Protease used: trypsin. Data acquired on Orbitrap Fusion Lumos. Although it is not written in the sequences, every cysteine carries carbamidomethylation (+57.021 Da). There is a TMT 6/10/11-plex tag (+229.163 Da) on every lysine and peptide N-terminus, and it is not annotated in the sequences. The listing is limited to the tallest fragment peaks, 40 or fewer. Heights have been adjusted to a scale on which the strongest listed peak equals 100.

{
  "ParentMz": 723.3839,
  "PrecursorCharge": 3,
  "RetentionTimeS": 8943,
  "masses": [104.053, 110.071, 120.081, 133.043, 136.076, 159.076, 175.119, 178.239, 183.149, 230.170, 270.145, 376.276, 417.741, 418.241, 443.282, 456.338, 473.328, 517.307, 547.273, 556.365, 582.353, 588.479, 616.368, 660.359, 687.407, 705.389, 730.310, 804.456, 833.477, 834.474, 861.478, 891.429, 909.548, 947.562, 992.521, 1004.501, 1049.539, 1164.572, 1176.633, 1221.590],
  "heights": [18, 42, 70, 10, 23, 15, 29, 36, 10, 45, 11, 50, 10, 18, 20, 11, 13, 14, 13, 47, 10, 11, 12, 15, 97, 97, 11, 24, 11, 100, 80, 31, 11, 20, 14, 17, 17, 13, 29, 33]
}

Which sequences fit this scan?
  NVIMFLGDGMGVSTVTAAR, probability 0.99

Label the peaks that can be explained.
immonium M	104.053
immonium F	120.081
y1	175.119
tag ion	230.170
y4	418.241
b2	443.282
y5	517.307
b3	556.365
b4	687.407
y7	705.389
y8	804.456
b5	834.474
y9	861.478
b6	947.562
y10	992.521
y11	1049.539
y12	1164.572
b9	1176.633
y13	1221.590

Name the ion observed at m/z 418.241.
At m/z 418.241 the ion is y4, which denotes the last 4 residues (TAAR), charge 1+.